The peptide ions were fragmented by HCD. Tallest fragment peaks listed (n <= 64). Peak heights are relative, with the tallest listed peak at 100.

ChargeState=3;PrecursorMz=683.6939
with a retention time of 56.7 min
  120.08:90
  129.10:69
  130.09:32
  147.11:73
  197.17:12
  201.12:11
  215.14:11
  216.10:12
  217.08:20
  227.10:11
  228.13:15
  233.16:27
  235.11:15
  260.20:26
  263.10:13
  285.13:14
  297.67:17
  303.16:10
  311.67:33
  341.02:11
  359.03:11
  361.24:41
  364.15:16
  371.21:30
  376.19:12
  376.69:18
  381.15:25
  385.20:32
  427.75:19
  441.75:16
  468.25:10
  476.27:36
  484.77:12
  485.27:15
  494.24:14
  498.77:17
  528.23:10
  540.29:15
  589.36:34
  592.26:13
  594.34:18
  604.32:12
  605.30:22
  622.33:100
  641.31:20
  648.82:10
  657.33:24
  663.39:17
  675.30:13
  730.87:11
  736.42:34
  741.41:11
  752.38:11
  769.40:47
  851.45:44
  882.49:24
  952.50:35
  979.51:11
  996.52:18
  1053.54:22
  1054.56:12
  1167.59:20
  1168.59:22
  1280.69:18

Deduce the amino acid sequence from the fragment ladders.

Precursor m/z = 683.6939, charge = 3+, neutral mass = 2048.060 Da.

From the C-terminus, the y series, with water plus one proton (19.018) as its origin:
y1 147.11: +128.09 = K
y2 260.20: +113.09 = L/I
y3 361.24: +101.04 = T
y4 476.27: +115.03 = D
y5 589.36: +113.09 = L/I
y6 736.42: +147.06 = F
y7 851.45: +115.03 = D
y8 952.50: +101.05 = T
y9 1053.54: +101.04 = T
y10 1167.59: +114.05 = N
Mass difference, last y ion to MH+: 881.48 = a gap, not read here

b ladder from the N-terminus, baseline proton = 1.007:
b? 485.27: +484.26 = a gap, not read here
b? 622.33: +137.06 = H
b? 769.40: +147.07 = F
b? 882.49: +113.09 = L/I
b? 996.52: +114.03 = N

That gives (484.26 Da)HFLNTTDFLDTLK; these steps do not settle the rest. Read L as L or I.

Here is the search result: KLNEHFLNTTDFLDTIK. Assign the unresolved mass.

The gap of 484.26 is KLNE, calculated 484.265.
Total: 2048.058 Da calculated, 2048.060 Da from the precursor.

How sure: 99%
Assigned peaks:
120.08  imm(F)
129.10  y1-18
130.09  y1-17
147.11  y1
215.14  int TI
216.10  int NT
217.08  int TD
228.13  int LN
235.11  int DF-28
260.20  y2
263.10  int DF
285.13  int HF
303.16  b5-17^2+
311.67  b5^2+
361.24  y3
364.15  int TDF
376.19  int DFL
376.69  b6-17^2+
381.15  int NEH
385.20  b6^2+
441.75  b7^2+
468.25  b4-17
476.27  y4
485.27  b4
494.24  int LNEH
498.77  b8^2+
540.29  b9-18^2+
589.36  y5
594.34  a5
604.32  b5-18
605.30  b5-17
622.33  b5
648.82  b11-17^2+
657.33  b11^2+
730.87  b12^2+
736.42  y6
741.41  a6
752.38  b6-17
769.40  b6
851.45  y7
882.49  b7
952.50  y8
996.52  b8
1053.54  y9
1167.59  y10
1168.59  y10 isotope